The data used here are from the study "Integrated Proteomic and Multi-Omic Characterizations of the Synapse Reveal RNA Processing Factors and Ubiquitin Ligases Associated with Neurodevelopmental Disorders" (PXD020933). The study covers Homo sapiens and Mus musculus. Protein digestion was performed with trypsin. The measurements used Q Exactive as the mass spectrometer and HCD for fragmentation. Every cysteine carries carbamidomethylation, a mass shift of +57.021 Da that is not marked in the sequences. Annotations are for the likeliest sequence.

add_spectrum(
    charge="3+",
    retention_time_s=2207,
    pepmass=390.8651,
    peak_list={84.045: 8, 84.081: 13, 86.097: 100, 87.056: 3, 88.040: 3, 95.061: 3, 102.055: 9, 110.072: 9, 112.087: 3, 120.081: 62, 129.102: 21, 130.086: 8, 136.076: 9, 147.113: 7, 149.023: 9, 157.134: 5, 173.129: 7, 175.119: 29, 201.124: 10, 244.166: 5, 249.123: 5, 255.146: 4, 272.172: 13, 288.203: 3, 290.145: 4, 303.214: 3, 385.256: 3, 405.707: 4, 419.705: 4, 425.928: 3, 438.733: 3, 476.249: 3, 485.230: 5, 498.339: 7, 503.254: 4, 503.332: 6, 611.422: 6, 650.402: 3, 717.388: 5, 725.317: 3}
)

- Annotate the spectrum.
  m/z 175.12: y1 +R
m/z 303.21: y2 +K
m/z 503.33: y4 +IS
m/z 650.40: y5 +F
m/z 438.73: y7-18^2
m/z 503.25: y8-18^2
m/z 249.12: a2
m/z 173.13: internal-IS-28
m/z 201.12: internal-IS
m/z 84.05: E-18 immonium
m/z 84.08: K-17 immonium
m/z 86.10: L/I immonium
m/z 88.04: D immonium
m/z 102.06: E immonium
m/z 112.09: R-17 immonium
m/z 120.08: F immonium

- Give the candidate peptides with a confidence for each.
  {"FEEDFISKR": "95%"}

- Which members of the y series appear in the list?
  y1, y2, y4 and y5.

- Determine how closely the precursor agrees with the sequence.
  With a calculated m/z of 390.8645, the error comes to +1.5 ppm.

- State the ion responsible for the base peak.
  m/z 86.097 is identified as L/I immonium, representing the immonium ion of leucine or isoleucine.